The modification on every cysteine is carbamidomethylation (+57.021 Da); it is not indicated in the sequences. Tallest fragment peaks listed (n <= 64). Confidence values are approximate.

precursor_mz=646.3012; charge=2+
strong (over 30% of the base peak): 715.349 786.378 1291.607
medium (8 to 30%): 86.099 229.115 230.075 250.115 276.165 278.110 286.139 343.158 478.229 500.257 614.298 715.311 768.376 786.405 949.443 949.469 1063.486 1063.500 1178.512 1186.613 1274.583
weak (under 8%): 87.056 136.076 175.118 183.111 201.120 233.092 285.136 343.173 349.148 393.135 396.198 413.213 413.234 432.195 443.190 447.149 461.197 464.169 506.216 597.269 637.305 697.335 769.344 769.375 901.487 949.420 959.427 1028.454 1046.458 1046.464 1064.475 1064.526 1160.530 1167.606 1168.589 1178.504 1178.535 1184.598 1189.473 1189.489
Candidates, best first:
1. LDNYATNSHTR, probability 0.99
Modifications: none; Precursor error: -5.7 ppm; Intensity explained: 58%; Bond coverage: 9 of 10; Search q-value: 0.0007; Precursor neutral mass: 1290.588 Da
Ions assigned:
175.12 y1+
276.17 y2+
500.26 y4+
614.30 y5+
715.35 y6+
786.38 y7+
949.44 y8+
1063.49 y9+
1178.51 y10+
229.12 b2+
343.16 b3+
506.22 b4+
396.20 y3-NH3+
597.27 y5-NH3+
697.34 y6-H2O+
768.38 y7-H2O+
769.34 y7-NH3+
1046.46 y9-NH3+
201.12 a2+
478.23 a4+
637.31 p-H2O++
230.08 DN internal
278.11 NY internal
349.15 NYA internal
393.14 DNY internal
87.06 immonium N
136.08 immonium Y
769.38 y7-H2O+ isotope

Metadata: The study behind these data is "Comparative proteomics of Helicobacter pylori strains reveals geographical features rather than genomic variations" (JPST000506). The protease used was trypsin.